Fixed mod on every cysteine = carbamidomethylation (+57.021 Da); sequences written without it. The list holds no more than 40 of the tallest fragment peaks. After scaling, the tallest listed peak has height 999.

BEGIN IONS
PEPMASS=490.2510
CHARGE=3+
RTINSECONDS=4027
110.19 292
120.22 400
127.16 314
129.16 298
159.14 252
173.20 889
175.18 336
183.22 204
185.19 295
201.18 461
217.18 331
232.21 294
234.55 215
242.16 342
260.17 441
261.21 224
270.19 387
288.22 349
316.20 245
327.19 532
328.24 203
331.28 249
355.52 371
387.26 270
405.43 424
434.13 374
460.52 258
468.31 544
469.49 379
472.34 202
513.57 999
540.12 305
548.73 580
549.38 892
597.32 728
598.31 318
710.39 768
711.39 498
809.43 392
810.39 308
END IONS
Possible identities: {"GDSLASEVIEHVGR": "confident, 99%"}
Theoretical neutral mass: 1467.7318 Da
Error: -0.4 ppm
Share of listed intensity explained: 48%
Order not shown by the fragments: G1-D2, S6-E7
Peak identities:
513.57 → y9^2
173.20 → b2
710.39 → y6
597.32 → y5
548.73 → y10^2
468.31 → y4
260.17 → b3
405.43 → y7^2
809.43 → y7
242.16 → b3-H2O
175.18 → y1
598.31 → y5 iso1
232.21 → y2
110.19 → imm H
331.28 → y3
234.55 → y4^2

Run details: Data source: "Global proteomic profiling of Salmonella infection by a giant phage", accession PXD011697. Experimental condition: organism: Salmonella enterica serovar Typhimurium; material: cells; medium: M9CA medium with glucose. Digestion was done with trypsin. The instrument in this experiment was Orbitrap Fusion Lumos. The fragment scans are low resolution (about ±0.5 m/z).